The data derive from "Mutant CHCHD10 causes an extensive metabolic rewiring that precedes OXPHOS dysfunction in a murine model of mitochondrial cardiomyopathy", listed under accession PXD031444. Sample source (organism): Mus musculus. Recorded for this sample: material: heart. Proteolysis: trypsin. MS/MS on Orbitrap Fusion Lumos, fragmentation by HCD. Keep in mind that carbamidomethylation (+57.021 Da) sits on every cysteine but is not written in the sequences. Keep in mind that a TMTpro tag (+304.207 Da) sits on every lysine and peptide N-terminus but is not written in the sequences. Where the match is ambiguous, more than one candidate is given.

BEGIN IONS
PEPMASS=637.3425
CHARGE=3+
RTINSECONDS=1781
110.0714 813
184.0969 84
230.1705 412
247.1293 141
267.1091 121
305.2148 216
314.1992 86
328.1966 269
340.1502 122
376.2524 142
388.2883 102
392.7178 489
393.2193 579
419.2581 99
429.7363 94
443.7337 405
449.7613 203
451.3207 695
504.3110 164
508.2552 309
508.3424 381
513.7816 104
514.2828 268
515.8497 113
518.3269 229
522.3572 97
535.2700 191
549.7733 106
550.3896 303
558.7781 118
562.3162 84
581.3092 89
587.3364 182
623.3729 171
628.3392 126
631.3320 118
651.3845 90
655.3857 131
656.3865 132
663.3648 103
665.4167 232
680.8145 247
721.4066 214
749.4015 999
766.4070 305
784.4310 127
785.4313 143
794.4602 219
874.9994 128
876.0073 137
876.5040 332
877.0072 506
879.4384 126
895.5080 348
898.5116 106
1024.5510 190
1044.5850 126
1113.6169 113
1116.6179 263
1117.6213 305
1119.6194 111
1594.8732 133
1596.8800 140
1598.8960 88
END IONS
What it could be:
  DDTLHETEDVK, 90%
Elemental formula: C69[13C]14H134N16[15N]4O30
Intensity explained: 41%
Protein match: Cytochrome b-c1 complex subunit 7 (Uqcrb, Q9D855)
Taxon: Mus musculus
Neutral mass: 1909.006 Da
Order not fixed by the main ion series: D1-D2, T3-L4
Interpreted peaks: 451.3207 y1 | 550.3896 y2 | 665.4167 y3 | 794.4602 y4 | 895.5080 y5 | 1024.5510 y6 | 581.3092 y7++ | 535.2700 b2 | 749.4015 b4 | 443.7337 b5++ | 508.2552 b6++ | 558.7781 b7++ | 680.8145 b9++ | 549.7733 b7-H2O++ | 721.4066 a4 | 631.3320 precursor-H2O+++ | 110.0714 Imm-H | 305.2148 whole tag